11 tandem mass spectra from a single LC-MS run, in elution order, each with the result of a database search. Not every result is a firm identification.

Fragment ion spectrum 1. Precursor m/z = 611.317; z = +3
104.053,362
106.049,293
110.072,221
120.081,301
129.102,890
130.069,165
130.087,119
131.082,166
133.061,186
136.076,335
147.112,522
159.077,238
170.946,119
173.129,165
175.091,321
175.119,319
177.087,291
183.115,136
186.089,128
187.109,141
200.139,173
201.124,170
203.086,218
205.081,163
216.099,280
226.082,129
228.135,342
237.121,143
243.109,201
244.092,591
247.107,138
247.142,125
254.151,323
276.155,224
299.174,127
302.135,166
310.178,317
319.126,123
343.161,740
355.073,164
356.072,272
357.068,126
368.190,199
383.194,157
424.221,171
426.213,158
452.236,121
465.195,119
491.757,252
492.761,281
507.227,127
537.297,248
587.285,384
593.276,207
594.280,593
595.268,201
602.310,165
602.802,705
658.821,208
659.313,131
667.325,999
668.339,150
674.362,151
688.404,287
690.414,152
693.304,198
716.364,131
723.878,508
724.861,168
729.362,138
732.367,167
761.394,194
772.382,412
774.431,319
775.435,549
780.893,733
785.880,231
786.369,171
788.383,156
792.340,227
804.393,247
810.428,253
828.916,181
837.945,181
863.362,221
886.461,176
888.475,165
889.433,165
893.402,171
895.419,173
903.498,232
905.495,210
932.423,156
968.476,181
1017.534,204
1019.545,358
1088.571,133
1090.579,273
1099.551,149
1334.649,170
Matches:
  ASINLSENNKSHLNYK, probability 0.99
Share of listed intensity explained: 29%
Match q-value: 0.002
Order taken from the database: A1-S2, S6-K10
Peak labels:
* 110.072 = immonium H
* 129.102 = y1-H2O
* 130.087 = y1-NH3
* 131.082 = a2
* 136.076 = immonium Y
* 147.112 = y1
* 159.077 = b2
* 254.151 = b3-H2O
* 310.178 = y2
* 368.190 = b4-H2O
* 424.221 = y3
* 537.297 = y4
* 658.821 = y11-NH3++
* 667.325 = y11++
* 674.362 = y5
* 723.878 = y12++
* 761.394 = y6
* 772.382 = y13-NH3++
* 780.893 = y13++
* 828.916 = y14-NH3++
* 1099.551 = y9-H2O

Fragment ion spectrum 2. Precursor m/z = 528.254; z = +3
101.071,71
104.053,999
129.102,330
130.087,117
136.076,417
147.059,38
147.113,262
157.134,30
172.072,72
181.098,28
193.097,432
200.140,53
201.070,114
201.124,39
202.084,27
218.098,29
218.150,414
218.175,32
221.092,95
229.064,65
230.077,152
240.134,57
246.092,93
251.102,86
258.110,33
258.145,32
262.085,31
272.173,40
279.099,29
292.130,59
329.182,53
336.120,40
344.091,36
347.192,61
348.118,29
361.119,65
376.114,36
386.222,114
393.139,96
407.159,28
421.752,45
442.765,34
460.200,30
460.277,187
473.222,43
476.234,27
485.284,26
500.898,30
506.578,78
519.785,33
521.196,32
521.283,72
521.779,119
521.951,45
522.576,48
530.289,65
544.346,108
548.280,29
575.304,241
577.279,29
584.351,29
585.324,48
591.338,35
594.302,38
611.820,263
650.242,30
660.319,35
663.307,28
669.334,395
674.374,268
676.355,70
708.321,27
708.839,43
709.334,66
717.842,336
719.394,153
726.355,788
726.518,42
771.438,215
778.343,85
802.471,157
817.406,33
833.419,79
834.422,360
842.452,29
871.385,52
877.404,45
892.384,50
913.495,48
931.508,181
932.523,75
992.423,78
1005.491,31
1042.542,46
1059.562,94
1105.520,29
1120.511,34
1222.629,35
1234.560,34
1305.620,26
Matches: not identified

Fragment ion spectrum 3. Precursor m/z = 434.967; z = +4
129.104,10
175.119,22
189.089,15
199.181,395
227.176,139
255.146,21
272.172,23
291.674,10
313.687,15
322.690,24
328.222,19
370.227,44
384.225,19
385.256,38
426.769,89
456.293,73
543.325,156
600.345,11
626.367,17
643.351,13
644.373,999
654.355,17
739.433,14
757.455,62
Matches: no confident match
Seems to contain ions of: LITSALPR, 2+, precursor 435.78. Ions: y1 175.119, b2 227.176, y2 272.172, b3 328.222, y3 385.256, y4 456.293, y5 543.325, y6 644.373, y7 757.455

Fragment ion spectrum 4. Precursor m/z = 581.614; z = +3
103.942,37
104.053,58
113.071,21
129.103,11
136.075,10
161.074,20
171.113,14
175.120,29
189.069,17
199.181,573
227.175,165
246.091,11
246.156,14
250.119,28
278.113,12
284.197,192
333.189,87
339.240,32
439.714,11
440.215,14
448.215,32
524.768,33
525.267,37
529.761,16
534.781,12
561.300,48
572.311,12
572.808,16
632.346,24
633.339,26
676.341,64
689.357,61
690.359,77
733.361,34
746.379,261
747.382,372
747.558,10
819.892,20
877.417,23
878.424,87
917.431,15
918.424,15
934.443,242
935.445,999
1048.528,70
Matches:
  NYNPADFFDRKEAR, probability 0.75
  something else, probability 0.25
Peak labels:
* 136.075 = immonium Y
* 175.120 = y1
* 246.156 = y2
* 250.119 = a2
* 278.113 = b2
* 534.781 = y8++
* 676.341 = y11++
* 733.361 = y12++
Probably co-isolated: IIGMGGALDSAR, 2+, precursor 580.81. Ions: b2 227.175, b3 284.197, y3 333.189, y4 448.215, y5 561.300, y7 689.357, y8 746.379, y9 877.417, y10 934.443

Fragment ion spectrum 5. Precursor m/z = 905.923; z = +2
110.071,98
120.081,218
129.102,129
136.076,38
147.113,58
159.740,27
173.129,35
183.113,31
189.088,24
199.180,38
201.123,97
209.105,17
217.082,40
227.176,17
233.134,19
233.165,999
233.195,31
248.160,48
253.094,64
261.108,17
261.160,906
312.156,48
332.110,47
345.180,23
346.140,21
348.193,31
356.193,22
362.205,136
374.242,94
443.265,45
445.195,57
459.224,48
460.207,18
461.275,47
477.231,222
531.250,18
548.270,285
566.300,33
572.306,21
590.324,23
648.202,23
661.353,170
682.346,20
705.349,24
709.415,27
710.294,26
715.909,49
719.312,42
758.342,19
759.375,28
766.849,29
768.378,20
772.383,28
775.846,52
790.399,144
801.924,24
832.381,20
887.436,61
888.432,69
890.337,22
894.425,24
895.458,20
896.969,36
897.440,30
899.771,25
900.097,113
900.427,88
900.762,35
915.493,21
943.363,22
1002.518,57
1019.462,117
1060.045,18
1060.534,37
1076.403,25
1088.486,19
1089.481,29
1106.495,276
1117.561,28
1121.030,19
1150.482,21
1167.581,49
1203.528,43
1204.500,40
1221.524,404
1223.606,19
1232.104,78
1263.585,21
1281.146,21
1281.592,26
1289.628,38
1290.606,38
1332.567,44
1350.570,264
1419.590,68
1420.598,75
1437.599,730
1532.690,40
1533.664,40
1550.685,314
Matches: no peptide assigned

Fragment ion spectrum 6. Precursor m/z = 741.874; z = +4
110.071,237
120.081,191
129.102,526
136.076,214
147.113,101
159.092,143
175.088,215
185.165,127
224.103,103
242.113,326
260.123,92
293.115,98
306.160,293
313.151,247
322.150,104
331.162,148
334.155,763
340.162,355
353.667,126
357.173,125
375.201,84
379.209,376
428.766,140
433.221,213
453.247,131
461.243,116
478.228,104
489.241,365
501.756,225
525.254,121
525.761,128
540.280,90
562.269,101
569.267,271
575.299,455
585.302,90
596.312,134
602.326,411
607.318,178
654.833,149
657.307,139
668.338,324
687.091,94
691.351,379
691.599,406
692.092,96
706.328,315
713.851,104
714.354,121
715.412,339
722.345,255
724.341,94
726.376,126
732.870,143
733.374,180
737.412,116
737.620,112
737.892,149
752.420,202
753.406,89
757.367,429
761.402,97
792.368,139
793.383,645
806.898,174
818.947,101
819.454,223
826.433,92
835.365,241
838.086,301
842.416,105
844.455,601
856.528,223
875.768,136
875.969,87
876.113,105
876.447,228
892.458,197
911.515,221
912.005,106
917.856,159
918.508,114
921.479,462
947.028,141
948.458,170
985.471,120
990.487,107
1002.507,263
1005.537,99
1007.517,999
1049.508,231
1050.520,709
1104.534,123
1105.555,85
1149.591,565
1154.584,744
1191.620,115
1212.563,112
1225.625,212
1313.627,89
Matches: unassigned

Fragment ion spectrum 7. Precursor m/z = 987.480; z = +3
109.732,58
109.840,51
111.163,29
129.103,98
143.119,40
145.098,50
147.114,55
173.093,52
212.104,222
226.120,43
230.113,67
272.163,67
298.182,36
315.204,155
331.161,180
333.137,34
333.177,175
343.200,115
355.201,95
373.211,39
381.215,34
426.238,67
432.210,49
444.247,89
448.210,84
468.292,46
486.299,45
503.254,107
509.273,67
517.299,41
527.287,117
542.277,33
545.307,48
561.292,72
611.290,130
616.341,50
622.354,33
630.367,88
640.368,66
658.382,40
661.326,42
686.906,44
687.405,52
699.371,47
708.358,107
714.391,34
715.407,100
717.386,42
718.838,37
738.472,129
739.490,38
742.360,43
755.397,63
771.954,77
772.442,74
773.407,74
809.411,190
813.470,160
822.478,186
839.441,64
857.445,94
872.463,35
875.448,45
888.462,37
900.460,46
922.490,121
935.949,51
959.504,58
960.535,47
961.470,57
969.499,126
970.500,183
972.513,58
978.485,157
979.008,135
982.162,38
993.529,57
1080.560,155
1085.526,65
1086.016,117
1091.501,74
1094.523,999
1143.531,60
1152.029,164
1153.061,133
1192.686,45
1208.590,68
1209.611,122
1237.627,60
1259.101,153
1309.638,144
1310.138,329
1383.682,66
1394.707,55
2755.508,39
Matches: no reliable match

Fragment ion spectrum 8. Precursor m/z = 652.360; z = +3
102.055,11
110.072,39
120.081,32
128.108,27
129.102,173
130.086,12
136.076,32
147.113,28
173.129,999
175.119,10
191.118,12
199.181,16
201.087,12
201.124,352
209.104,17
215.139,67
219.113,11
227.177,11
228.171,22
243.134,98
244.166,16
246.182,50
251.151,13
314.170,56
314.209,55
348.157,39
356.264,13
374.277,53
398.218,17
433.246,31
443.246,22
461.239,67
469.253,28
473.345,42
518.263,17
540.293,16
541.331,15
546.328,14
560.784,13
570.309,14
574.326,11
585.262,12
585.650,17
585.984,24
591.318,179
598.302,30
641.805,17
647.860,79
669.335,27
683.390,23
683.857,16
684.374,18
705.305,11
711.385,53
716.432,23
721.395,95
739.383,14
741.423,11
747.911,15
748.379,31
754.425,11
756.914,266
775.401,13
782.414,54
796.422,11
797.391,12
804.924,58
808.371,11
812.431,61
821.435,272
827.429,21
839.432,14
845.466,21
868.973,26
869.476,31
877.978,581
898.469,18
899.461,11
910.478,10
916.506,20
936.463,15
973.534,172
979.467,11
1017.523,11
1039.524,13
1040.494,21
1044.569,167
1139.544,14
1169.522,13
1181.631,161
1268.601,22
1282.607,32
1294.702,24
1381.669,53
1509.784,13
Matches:
  EALFHQTVARRAEALSR, probability 0.30
  something else, probability 0.70
Peak labels:
* 102.055 = a1
* 110.072 = immonium H
* 120.081 = immonium F
* 175.119 = y1
* 201.087 = b2
* 314.170 = b3
* 398.218 = int(LFH)
* 433.246 = a4
* 461.239 = b4
* 469.253 = int(ALFH)
* 598.302 = b5
* 747.911 = y13++
* 782.414 = b14-NH3++
* 812.431 = y14-H2O++
* 821.435 = y14++
* 868.973 = y15-H2O++
* 869.476 = y15-NH3++
* 877.978 = y15++
* 1509.784 = b13

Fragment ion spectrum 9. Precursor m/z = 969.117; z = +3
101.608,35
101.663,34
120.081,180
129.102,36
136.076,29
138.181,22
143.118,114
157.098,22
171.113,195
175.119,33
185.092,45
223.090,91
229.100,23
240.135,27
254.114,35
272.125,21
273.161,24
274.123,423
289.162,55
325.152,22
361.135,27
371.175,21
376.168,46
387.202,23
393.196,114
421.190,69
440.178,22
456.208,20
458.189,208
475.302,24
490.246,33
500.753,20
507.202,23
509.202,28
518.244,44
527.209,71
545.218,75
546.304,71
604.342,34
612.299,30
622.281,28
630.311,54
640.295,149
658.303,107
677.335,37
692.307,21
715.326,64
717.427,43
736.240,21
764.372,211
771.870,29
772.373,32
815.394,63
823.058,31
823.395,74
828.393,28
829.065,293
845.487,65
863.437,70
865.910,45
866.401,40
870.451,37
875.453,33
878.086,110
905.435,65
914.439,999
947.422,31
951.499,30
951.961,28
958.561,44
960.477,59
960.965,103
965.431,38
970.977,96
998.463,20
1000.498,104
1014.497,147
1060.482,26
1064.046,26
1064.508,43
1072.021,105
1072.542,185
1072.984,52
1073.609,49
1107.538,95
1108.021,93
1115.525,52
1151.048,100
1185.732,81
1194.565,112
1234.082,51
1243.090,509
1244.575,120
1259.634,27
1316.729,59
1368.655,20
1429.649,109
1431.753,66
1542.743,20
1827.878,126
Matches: no reliable match

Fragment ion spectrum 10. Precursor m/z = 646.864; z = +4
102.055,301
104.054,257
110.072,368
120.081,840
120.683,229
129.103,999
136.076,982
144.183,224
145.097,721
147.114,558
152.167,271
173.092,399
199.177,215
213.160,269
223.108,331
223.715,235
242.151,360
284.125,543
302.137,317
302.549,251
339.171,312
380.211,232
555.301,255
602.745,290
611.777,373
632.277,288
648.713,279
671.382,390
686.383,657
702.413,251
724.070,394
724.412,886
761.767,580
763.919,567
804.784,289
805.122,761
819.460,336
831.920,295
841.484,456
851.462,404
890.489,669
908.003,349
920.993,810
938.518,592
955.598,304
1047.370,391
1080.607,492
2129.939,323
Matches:
  ATEILGGKLDFVLHSIGMSVNVRK, probability 0.90
Share of listed intensity explained: 46%
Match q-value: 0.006
Order taken from the database: A1-T2, G6-K8, D10-I16, G17-M18, S19-R23
Peak labels:
* 102.055 = immonium E
* 104.054 = immonium M
* 110.072 = immonium H
* 120.081 = immonium F
* 129.103 = y1-H2O
* 145.097 = a2
* 147.114 = y1
* 173.092 = b2
* 284.125 = b3-H2O
* 302.137 = b3
* 686.383 = y19+++
* 702.413 = y6
* 724.070 = y20+++
* 761.767 = y21+++
* 804.784 = y22+++
* 805.122 = y22+++ 13C
* 851.462 = y15++
* 890.489 = y8
* 908.003 = y16++

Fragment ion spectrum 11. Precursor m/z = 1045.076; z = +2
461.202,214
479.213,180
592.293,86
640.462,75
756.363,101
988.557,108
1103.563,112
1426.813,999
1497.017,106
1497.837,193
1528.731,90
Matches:
  DVYTLAPLIDTLVNLVC[+71.0371]R, probability 0.60
  something else, probability 0.40
Peak labels:
* 461.202 = b4-H2O
* 479.213 = b4
* 592.293 = b5
* 988.557 = y8
* 1426.813 = y12
* 1497.837 = y13

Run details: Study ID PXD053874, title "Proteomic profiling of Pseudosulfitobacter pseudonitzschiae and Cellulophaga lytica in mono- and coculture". Organisms in this study: Cellulophaga lytica and Pseudosulfitobacter pseudonitzschiae. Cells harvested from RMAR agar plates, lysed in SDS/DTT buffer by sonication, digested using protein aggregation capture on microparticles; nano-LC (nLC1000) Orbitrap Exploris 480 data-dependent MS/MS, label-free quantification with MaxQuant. Experimental condition: material: cells from agar colonies; medium: RMAR agar (1.2% agar). Proteins were digested with trypsin. Setup: Orbitrap Exploris 480, HCD.